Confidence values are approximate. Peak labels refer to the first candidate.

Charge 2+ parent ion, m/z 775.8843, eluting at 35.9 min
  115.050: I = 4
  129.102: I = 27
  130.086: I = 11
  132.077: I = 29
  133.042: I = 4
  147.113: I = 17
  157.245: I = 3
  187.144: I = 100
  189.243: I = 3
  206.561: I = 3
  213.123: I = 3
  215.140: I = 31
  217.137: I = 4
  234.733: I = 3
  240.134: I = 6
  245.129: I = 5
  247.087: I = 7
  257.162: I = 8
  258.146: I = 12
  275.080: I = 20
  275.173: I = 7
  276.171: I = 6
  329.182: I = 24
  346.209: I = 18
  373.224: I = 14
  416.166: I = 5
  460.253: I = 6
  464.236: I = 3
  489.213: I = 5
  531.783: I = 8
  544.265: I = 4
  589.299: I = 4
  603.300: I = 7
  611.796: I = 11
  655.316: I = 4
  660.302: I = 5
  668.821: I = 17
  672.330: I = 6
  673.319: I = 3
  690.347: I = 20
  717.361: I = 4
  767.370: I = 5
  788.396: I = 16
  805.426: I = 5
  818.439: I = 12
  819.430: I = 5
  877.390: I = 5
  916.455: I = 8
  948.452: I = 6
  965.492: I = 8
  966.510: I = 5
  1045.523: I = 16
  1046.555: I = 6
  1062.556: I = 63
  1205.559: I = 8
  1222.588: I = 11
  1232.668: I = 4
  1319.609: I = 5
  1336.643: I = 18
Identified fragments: y1 +K = 147.113, y2 +Q = 275.173, y3 +A = 346.209, y4 +N = 460.253, y5 +E = 589.299, y6 +T = 690.347, y7 +K = 818.439, y8 +F = 965.492, y9 +P = 1062.556, y9(2+) = 531.783, y10 +C(cam) = 1222.588, y10(2+) = 611.796, y11 +N = 1336.643, y11(2+) = 668.821, b2 +TI = 215.140, b3 +N = 329.182, b4 +C(cam) = 489.213, b10 = 1205.559, y1-18 = 129.102, y1-17 = 130.086, y2-18 = 257.162, y2-17 = 258.146, y6-18 = 672.330, y6-17 = 673.319, y9-17 = 1045.523, y11-17 = 1319.609, y11-17(2+) = 660.302, a2 = 187.144, precursor-17(2+) = 767.370, internal PF = 245.129, internal NC(cam)-28 = 247.087, internal NC(cam) = 275.080, internal FK = 276.171, internal PFK = 373.224, internal PFKTEN = 717.361, imm(C(cam)) = 133.042
Likeliest peptide: TINC(cam)PFKTENAQK
Posterior probability: 0.99
Also possible: nothing close
Theoretical neutral mass: 1549.7559 Da; Explained intensity: 79%; Bonds covered: 11 of 12; Neutral mass: 1549.754 Da; Cleavage: one end was not made by the enzyme

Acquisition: Source organism: Homo sapiens. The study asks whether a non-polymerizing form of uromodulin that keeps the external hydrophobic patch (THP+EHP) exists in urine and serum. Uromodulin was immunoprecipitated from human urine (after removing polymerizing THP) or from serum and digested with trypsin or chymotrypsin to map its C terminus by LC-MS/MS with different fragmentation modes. Sample details: material: urine; method: Orbitrap Exploris 480, FAIMS 3 compensation voltages, 180 min gradient. The sample was digested using trypsin. Fragmentation: HCD.